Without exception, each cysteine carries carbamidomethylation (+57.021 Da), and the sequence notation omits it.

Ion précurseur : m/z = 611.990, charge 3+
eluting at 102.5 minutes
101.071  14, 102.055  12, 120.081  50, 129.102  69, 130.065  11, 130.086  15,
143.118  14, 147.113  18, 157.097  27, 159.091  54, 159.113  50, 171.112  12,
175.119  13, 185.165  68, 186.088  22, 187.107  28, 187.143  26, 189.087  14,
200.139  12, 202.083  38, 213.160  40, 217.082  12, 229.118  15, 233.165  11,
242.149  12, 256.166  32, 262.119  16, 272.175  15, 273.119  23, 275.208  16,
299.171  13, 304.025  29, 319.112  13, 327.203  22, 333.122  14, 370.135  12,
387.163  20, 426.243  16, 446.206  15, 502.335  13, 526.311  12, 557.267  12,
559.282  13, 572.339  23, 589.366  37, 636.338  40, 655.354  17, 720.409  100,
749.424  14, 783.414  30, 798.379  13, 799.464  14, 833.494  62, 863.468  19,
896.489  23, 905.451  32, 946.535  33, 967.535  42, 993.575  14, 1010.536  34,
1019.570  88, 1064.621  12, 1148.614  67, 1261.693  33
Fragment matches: 101.071 [imm. Q]; 102.055 [imm. E]; 129.102 [y(1)-H2O+]; 130.086 [y(1)-NH3+]; 147.113 [y(1)+]; 159.091 [imm. W]; 159.113 [a(2)+]; 187.107 [b(2)+]; 273.119 [int. SGQ]; 275.208 [y(2)+]; 299.171 [int. GQI]; 333.122 [int. MSN]; 387.163 [int. NSGQ]; 446.206 [int. IMSN]; 502.335 [y(4)+]; 557.267 [int. QIEW]; 572.339 [y(5)-NH3+]; 589.366 [y(5)+]; 720.409 [y(6)+]; 833.494 [y(7)+]; 1019.570 [y(8)+]; 1148.614 [y(9)+]; 1261.693 [y(10)+]
Possible identities:
1. VSNSGQIEWIMSNLKK	confident, 99%
Modified residues: none | Monoisotopic mass: 1832.9455 Da | Matched intensity: 46% | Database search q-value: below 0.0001 | Observed mass: 1832.948 Da | Stretches of unproven order: V1-S2, N3-Q6, N13-L14

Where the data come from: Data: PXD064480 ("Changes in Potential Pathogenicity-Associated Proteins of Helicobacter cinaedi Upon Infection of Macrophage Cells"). Biological source: Helicobacter cinaedi CCUG 18818 = ATCC BAA-847. Recorded for this sample: strain: ATCC BAA-847. Digestion enzyme: trypsin. Instrument used: Q Exactive HF.